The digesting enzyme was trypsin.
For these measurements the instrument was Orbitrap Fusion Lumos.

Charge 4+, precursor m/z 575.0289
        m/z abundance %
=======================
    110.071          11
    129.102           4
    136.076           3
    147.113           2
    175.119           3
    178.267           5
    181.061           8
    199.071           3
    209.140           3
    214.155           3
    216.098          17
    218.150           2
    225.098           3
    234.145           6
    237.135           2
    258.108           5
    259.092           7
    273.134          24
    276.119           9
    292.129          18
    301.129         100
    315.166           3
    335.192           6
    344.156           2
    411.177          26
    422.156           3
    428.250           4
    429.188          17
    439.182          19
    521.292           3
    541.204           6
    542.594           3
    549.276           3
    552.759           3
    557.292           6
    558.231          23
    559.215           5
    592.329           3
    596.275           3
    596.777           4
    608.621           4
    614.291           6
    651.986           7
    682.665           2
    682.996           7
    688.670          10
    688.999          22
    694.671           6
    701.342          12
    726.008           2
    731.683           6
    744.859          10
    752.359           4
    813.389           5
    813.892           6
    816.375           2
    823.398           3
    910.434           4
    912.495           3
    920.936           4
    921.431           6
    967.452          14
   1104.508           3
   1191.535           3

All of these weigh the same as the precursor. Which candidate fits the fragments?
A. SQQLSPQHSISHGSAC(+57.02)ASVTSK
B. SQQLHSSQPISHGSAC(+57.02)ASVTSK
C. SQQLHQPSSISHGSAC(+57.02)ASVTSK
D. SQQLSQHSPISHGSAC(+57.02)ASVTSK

Choice D (SQQLSQHSPISHGSAC(+57.02)ASVTSK).

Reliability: 0.99
Peak identities:
- y1 +K, 147.113
- y2 +S, 234.145
- y3 +T, 335.192
- y5 +SV, 521.292
- y6 +A, 592.329
- y7 +C(+57.02), 752.359
- y8 +A, 823.398
- y9 +S, 910.434
- y10 +G, 967.452
- y11 +H, 1104.508
- y11^2, 552.759
- y12 +S, 1191.535
- y12^2, 596.275
- y14^2 +PI, 701.342
- y15^2 +S, 744.859
- y16^2 +H, 813.389
- y16^3, 542.594
- y18^2 +SQ, 920.936
- y18^3, 614.291
- y19^3 +L, 651.986
- y20^3 +Q, 694.671
- b2 +SQ, 216.098
- b3 +Q, 344.156
- y1-H2O, 129.102
- b2-NH3, 199.071
- imm H, 110.071
- y12^2 13C, 596.777
- y16^2 13C, 813.892
- y18^2 13C, 921.431